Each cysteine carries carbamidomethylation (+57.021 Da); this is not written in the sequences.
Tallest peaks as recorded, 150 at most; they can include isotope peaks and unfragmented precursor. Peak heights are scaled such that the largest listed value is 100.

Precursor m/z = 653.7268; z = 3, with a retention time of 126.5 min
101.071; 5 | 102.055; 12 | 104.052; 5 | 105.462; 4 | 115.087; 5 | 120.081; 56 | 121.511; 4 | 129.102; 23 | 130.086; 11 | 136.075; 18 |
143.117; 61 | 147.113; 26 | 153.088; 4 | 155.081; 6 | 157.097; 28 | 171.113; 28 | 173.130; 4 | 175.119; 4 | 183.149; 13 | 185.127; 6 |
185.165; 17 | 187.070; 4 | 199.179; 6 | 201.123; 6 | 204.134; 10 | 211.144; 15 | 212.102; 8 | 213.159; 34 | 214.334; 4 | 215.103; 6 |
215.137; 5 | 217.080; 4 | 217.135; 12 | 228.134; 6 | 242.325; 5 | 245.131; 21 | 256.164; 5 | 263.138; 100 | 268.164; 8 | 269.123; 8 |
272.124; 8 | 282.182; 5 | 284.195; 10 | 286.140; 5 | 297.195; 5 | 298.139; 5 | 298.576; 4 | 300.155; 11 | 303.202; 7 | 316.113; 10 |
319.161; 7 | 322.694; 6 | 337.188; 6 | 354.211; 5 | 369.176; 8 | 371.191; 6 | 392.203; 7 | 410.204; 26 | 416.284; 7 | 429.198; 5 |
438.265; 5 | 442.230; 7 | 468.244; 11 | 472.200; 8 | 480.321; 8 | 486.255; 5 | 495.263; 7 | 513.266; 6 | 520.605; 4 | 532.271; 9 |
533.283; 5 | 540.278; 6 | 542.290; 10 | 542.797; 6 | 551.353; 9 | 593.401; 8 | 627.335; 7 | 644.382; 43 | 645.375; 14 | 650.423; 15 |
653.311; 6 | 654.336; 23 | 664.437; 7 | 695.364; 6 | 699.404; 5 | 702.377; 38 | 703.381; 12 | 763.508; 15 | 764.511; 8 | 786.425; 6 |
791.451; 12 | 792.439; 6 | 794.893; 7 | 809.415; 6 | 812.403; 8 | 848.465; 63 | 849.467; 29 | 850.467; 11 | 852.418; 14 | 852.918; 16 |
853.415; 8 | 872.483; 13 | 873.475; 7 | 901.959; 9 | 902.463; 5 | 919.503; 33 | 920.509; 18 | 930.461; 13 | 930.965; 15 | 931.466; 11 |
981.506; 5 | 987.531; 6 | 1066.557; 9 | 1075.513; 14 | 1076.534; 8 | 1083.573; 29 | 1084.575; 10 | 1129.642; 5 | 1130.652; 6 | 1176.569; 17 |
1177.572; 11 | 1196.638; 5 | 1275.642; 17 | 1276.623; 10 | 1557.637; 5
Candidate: VLAPLGVLLPNGLGLNVDGK
Confidence: 99%
Runners-up: none
Modified residues: none
Molecular formula: C90H155N23O25
Calculated mass: 1958.1564 Da
Mass error: +1.1 ppm
Share of listed intensity explained: 25%
Bonds covered: 12 of 19
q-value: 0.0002
Measured neutral mass: 1958.159 Da
Identified fragments: 129.10 (y1-H2O), 130.09 (y1-NH3), 147.11 (y1), 185.17 (a2), 204.13 (y2), 213.16 (b2), 228.13 (internal GLG), 268.16 (internal PLG), 269.12 (internal PNG), 272.12 (internal VDG), 282.18 (internal LAP), 284.20 (b3), 319.16 (y3), 442.23 (internal LNVD), 480.32 (internal PLGVL), 532.27 (y5), 533.28 (y11-H2O^2), 542.29 (y11^2), 542.80 (y11^2 iso1), 551.35 (b6), 593.40 (internal PLGVLL), 650.42 (b7), 702.38 (y7), 703.38 (y7 iso1), 763.51 (b8), 764.51 (b8 iso1), 872.48 (y9), 1066.56 (y11-NH3), 1083.57 (y11), 1084.58 (y11 iso1)
Likely interfering peptide: GIESVLSSGPLAGFPMLGVK, 3+, precursor 653.69. Ions: 171.11 (b2), 300.16 (b3), 303.20 (y3), 416.28 (y4), 486.26 (b5), 644.38 (y6), 791.45 (y7), 848.47 (y8), 919.50 (y9), 1129.64 (y11)

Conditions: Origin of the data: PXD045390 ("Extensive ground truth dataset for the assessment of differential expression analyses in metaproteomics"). For digestion, trypsin was used. Mass spectrometer: Orbitrap Exploris 480. Fragmentation method: HCD.